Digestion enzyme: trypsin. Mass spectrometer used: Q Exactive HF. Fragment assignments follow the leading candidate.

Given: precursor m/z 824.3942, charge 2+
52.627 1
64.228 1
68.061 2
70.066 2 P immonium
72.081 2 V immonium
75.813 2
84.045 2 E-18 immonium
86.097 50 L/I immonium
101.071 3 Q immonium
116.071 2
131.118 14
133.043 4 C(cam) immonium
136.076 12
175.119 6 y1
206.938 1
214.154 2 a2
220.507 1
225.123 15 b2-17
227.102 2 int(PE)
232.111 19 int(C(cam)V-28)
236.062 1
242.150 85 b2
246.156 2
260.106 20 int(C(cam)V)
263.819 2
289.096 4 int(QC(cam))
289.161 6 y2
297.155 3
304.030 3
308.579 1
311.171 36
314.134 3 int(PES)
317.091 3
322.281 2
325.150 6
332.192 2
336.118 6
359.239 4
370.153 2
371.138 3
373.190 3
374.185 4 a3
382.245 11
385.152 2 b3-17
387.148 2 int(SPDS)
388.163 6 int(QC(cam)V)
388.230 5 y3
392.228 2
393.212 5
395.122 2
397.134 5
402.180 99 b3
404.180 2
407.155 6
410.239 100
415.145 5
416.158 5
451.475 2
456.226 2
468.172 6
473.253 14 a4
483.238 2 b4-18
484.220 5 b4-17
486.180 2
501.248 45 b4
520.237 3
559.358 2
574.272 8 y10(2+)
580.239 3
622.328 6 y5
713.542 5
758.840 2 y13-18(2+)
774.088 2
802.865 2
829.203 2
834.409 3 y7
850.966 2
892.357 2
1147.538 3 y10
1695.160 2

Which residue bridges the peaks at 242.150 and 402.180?
The match is cysteine (C) with carbamidomethylation: gap 160.030, residue mass 160.031.

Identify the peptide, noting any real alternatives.
IQC(cam)VPESPDSFVNR (99%)

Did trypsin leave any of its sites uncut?
No site was missed.

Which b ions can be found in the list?
b2, b3 and b4.

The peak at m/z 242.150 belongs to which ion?
m/z 242.150 is labelled b2, which refers to the first 2 residues (IQ), charge 1+.

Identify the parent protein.
GAMM1 protein (CNAG_06946, J9VKZ1), residues 283 to 296.